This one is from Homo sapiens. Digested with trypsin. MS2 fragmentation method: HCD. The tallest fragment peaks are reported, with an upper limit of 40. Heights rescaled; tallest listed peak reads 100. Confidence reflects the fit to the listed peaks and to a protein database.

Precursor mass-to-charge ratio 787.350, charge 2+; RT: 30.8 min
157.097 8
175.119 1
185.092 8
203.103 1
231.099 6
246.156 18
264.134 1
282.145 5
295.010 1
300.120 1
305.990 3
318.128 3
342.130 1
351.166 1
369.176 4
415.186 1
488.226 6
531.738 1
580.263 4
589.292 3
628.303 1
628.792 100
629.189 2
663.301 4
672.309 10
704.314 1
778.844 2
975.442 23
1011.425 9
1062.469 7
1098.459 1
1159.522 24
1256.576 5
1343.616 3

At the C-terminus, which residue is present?
Arginine (R)

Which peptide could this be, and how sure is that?
TESPPSPSSDVEDAR
Estimated probability: 90%

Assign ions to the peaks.
157.097 (int. SP-CO), 175.119 (y1), 185.092 (int. SP), 203.103 (a2), 231.099 (b2), 246.156 (y2), 264.134 (int. SPP-H2O), 282.145 (int. SPP), 300.120 (b3-H2O), 318.128 (b3), 369.176 (int. SPPS), 415.186 (b4), 488.226 (y9^2+), 531.738 (y10^2+), 580.263 (y11^2+), 589.292 (y5), 628.792 (y12^2+), 663.301 (y13-H2O^2+), 672.309 (y13^2+), 704.314 (y6), 778.844 (p-NH3^2+), 975.442 (y9), 1062.469 (y10), 1159.522 (y11), 1256.576 (y12), 1343.616 (y13)

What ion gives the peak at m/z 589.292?
m/z 589.292 is y5: the last 5 residues (VEDAR), charge 1+.

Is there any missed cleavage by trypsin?
The peptide contains none.

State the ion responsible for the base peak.
What appears at m/z 628.792 is y12^2+, namely the last 12 residues (PPSPSSDVEDAR), charge 2+.

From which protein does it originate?
Leucine zipper putative tumor suppressor 2 (LZTS2, Q9BRK4), residues 97 to 111.